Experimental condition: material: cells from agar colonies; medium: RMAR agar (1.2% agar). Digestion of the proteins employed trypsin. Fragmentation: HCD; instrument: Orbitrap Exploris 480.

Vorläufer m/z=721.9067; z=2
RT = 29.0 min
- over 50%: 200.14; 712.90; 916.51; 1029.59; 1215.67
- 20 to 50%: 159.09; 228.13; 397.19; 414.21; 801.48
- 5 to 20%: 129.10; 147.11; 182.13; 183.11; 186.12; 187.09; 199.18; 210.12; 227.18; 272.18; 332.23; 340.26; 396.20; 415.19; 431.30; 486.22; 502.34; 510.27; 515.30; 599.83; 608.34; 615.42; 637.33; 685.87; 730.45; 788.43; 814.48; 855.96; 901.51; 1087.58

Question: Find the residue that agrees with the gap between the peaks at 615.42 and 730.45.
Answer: The step is 115.03; aspartate (D) has residue mass 115.03 and matches it.

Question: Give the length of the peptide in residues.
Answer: Number of residues: 13.

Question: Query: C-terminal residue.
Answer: It is lysine (K).

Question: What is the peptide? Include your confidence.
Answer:
- QVWIDADLAVGKK, probability 99%

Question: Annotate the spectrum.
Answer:
- 129.10: y1-H2O
- 147.11: y1
- 159.09: immonium W
- 186.12: int. GK
- 200.14: a2
- 210.12: b2-H2O
- 228.13: b2
- 332.23: y3
- 396.20: b3-H2O
- 397.19: b3-NH3
- 414.21: b3
- 431.30: y4
- 502.34: y5
- 510.27: b4-NH3
- 515.30: y10++
- 599.83: y11-NH3++
- 608.34: y11++
- 615.42: y6
- 712.90: precursor-H2O++
- 730.45: y7
- 801.48: y8
- 916.51: y9
- 1029.59: y10
- 1215.67: y11

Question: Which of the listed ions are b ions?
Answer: b2 and b3.

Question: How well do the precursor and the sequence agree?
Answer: Against the calculated m/z of 721.9037, the error is +4.1 ppm.

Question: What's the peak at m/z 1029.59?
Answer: The identity of the m/z 1029.59 peak is y10: the last 10 residues (IDADLAVGKK), charge 1+.

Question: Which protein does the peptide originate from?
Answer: Inosine/uridine-preferring nucleoside hydrolase (Celly_1373, F0RHT6, Cellulophaga lytica), residues 56 to 68.